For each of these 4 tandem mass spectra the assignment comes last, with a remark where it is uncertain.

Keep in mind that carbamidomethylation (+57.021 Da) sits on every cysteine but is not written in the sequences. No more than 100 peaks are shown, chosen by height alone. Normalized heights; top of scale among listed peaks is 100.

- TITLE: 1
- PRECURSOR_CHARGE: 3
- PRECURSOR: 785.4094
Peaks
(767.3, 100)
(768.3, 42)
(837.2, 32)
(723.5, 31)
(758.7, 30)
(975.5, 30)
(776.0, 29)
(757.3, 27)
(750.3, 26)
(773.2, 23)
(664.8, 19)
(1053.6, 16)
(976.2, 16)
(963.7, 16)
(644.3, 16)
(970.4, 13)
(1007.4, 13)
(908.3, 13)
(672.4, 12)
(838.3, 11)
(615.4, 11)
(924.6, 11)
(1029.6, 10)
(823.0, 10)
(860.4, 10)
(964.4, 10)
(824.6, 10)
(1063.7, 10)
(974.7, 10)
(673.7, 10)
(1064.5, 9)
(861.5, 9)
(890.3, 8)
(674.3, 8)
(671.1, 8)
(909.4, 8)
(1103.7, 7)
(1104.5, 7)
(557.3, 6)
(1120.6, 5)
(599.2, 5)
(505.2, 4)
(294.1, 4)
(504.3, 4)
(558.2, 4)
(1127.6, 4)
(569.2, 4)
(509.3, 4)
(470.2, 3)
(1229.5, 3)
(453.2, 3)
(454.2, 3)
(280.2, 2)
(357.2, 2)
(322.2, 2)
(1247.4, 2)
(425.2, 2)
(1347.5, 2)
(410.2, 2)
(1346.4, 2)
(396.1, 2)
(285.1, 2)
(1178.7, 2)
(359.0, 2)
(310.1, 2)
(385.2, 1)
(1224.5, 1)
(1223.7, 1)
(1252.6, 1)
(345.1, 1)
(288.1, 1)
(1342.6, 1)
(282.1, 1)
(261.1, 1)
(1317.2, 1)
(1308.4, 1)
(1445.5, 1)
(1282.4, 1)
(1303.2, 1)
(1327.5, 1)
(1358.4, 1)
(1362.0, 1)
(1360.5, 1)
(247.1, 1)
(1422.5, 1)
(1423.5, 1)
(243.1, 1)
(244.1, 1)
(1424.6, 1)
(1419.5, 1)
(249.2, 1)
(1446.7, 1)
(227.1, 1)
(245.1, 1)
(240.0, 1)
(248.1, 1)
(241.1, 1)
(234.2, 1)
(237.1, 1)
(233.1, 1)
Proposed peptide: GVQYLNEIKDSVVAGFQWATK as its M+1 isotope
Confidence in the match: toss-up
Alternatives: MESYDVIANQPVVIDNGSGVIK[Label:13C(6)] (long shot)
The evidence is split between these peptides.
Matched peaks, assuming the first:
  505.2 y4
  837.2 y7
  908.3 y8
  1007.4 y9
  504.3 y9++
  1247.4 b11
  673.7 b12++
  723.5 b13++
  758.7 b14++
  1053.6 b19++
  890.3 y8-H2O
  1229.5 b11-H2O
  664.8 b12-H2O++
  615.4 b11-H2O++ or y5-H2O
  750.3 b14-NH3++ or b14-H2O++
  838.3 y7 13C
  909.4 y8 13C

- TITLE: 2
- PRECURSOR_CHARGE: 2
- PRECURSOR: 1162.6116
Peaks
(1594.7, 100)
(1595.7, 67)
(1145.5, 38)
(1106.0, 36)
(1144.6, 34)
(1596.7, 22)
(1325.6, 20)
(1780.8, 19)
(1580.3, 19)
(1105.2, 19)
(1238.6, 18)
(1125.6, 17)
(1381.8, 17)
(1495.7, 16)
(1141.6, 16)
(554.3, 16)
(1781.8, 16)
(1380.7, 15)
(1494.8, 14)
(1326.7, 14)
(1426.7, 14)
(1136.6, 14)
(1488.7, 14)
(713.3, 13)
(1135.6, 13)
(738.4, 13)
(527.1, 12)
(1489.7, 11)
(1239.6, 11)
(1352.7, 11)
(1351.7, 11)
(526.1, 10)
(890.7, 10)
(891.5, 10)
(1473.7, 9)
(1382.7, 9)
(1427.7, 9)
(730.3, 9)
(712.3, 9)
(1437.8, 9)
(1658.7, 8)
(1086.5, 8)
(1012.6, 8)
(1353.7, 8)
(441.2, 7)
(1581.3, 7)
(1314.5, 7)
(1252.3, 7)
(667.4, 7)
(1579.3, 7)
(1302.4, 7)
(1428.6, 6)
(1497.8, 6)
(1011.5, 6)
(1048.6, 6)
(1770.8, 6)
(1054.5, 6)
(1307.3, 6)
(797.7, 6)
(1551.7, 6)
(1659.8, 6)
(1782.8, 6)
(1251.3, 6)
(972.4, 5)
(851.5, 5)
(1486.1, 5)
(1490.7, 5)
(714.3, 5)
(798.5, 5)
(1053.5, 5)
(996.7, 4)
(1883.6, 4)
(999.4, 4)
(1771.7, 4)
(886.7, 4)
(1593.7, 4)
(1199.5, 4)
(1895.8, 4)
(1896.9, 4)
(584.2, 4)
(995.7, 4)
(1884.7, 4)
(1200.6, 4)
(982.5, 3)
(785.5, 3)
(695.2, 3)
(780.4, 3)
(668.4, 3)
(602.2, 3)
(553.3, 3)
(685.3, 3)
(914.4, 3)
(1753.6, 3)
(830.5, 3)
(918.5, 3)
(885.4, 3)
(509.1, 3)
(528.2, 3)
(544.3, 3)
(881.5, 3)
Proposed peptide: QTAQDWPATSLNCIAILFLR[Label:13C(6)]
Confidence in the match: near certain
Formula: C98[13C]6H164N28O30S
Explained intensity: 46%
From protein: Small ribosomal subunit protein mS39 (PTCD3, Q96EY7)
Matched peaks:
  441.2 y3
  554.3 y4
  667.4 y5
  738.4 y6
  851.5 y7
  1011.5 y8
  1125.6 y9
  1238.6 y10
  1325.6 y11
  1426.7 y12
  1497.8 y13
  1594.7 y14
  1780.8 y15
  1895.8 y16
  1012.6 y17++
  730.3 b6
  999.4 b9
  1086.5 b10
  1199.5 b11
  1473.7 b13
  1770.8 b16
  526.1 b5-H2O
  527.1 b5-NH3
  713.3 b6-NH3
  1753.6 b16-NH3
  528.2 b5-NH3 13C
  668.4 y5 13C
  714.3 b6-NH3 13C
  1200.6 b11 13C
  1239.6 y10 13C
  1326.7 y11 13C
  1427.7 y12 13C
  1595.7 y14 13C
  1771.7 b16 13C
  1781.8 y15 13C
  1896.9 y16 13C

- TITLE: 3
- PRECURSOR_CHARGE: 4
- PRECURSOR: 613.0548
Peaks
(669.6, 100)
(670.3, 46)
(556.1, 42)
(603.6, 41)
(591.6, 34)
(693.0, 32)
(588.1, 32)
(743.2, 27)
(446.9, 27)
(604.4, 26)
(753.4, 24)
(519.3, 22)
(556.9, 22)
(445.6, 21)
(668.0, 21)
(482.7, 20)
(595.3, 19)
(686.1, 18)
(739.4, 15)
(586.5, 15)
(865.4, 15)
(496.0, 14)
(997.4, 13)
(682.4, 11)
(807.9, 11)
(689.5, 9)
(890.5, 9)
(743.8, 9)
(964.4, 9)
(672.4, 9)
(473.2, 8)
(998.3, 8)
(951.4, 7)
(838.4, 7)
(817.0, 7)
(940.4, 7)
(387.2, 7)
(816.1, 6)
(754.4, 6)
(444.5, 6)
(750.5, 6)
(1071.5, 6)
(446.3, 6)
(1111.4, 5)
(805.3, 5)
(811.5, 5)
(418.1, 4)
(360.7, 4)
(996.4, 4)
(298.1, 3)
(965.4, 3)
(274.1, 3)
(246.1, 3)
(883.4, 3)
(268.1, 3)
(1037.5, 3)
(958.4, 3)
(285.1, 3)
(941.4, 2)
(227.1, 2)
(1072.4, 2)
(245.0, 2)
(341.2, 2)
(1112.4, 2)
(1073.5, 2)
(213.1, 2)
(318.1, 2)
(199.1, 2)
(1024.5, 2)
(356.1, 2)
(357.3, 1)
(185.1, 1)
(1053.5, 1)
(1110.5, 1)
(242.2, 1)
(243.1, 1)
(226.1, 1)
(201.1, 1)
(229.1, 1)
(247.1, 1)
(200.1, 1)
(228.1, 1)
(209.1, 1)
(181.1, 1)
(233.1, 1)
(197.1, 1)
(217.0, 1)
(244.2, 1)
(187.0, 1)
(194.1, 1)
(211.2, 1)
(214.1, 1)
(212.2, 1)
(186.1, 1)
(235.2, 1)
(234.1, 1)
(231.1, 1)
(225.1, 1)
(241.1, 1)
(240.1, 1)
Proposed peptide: LR[Label:13C(6)]FPAEDEFPDLSAHNNHMAK[Label:2H(4)]
Confidence in the match: very likely
Formula: C101[13C]6H155[2H]4N31O33S
Explained intensity: 37%
From protein: Creatine kinase B-type (CKB, P12277)
Matched peaks:
  669.6 y12++
  446.9 y12+++
  496.0 y13+++
  807.9 y14++
  865.4 y15++
  591.6 b5
  360.7 b6++
  964.4 b8
  482.7 b8++
  1111.4 b9
  556.1 b9++
  473.2 y4-NH3
  838.4 y7-NH3
  996.4 y9-NH3
  753.4 b13-H2O++
  743.8 y13++ or b19+++
  1112.4 b9 13C

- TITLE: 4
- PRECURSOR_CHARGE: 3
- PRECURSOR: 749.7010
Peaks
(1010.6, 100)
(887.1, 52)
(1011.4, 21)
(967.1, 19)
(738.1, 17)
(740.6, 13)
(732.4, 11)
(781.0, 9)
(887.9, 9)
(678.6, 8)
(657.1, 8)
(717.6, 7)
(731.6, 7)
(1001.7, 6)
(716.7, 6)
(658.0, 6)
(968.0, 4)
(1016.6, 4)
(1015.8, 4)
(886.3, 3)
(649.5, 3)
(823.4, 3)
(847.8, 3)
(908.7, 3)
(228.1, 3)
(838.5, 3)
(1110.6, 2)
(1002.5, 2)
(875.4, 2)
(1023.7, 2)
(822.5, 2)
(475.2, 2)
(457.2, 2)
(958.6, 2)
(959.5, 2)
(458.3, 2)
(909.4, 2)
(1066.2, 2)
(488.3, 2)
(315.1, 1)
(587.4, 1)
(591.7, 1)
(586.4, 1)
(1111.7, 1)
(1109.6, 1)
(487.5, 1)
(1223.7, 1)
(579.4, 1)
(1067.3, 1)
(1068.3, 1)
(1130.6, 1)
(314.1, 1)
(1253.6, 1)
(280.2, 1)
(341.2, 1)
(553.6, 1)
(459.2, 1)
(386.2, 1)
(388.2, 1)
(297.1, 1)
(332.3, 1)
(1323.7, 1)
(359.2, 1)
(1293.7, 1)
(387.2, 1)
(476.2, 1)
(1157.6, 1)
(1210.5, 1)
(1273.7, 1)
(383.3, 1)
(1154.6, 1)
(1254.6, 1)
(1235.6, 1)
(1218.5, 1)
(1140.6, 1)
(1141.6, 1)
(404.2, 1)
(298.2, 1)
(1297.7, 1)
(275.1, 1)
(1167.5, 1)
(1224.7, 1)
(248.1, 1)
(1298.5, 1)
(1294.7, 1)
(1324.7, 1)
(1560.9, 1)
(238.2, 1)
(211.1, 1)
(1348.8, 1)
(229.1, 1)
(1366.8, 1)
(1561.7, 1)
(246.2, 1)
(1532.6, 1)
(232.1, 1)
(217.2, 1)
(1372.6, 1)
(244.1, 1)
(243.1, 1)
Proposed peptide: VQSCPDPAVYGVVQSGDHIGR[Label:13C(6)]
Confidence in the match: very likely
Formula: C89[13C]6H149N29O32S
Explained intensity: 54%
From protein: (E3-independent) E2 ubiquitin-conjugating enzyme (UBE2O, Q9C0C9)
Matched peaks:
  875.4 y8
  732.4 y14++
  781.0 y15++
  838.5 y16++
  887.1 y17++
  967.1 y18++
  1010.6 y19++
  716.7 y20+++
  228.1 b2
  1001.7 y19-H2O++

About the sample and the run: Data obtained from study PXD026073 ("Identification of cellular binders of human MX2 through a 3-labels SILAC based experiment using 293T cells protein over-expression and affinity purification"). Sample source (organism): Homo sapiens. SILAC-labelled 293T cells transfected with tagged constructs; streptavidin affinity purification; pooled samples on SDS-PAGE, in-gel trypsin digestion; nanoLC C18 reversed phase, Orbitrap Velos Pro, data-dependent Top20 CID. The protease used was trypsin. Note that the instrument was LTQ Orbitrap Velos. The fragment scans are low resolution (about ±0.5 m/z).